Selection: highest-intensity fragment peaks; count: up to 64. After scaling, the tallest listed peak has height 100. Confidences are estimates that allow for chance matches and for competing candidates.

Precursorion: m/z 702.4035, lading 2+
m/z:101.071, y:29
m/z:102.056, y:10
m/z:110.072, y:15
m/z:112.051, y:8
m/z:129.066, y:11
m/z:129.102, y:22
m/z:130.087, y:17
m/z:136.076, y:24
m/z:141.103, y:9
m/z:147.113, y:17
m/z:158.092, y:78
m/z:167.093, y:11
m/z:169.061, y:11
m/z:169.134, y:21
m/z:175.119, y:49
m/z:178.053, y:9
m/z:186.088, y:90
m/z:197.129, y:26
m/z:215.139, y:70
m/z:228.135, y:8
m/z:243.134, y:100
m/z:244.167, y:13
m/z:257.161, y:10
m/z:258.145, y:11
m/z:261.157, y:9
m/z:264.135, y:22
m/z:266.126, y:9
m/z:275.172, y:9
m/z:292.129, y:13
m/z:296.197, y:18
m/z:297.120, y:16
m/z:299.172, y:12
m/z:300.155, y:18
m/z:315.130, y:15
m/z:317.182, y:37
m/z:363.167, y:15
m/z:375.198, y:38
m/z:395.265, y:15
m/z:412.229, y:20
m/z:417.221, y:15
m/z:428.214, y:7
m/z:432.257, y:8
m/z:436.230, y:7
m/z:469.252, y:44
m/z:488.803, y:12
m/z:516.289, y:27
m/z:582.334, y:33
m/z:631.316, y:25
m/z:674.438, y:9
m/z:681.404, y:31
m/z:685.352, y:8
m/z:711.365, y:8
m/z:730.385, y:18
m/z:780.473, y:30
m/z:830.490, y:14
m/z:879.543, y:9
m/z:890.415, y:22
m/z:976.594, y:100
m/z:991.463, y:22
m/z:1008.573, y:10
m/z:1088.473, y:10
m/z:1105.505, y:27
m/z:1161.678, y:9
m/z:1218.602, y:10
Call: LEGQPVVVIGHQK [99%]
PTMs: none
Formula: C63H106N18O18
Theoretical neutral mass: 1402.7932 Da
Mass error: -0.6 ppm
Backbone bonds with an ion: 11 of 12
Precursor neutral mass: 1402.792 Da
Order not fixed by the main ion series: L1-E2
What each peak is: b2 243.134; y9 976.594; a2 215.139; y4 469.252; y5 582.334; y6 681.404; y7 780.473; immonium Q 101.071; y1-H2O 129.102; y3 412.229; b3 300.155; internal PVV 296.197; y1 147.113; y1-NH3 130.087; internal EGQ-H2O 297.120; immonium H 110.072; internal EGQ 315.130; internal PVVV 395.265; y9 2+ 488.803; y2-NH3 258.145; immonium E 102.056; y2-H2O 257.161; y8 879.543; y11 1161.678; y2 275.172; b4 428.214; internal IGHQ 436.230

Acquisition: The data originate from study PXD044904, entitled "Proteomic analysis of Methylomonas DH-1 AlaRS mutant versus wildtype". The specimen is from Methylomonas sp. Conditions of this sample: strain: DH-1; material: cells; medium: nitrate mineral salts medium with 20% methane. The digest was prepared with trypsin. Precursors were fragmented using HCD; instrument: Q Exactive Plus.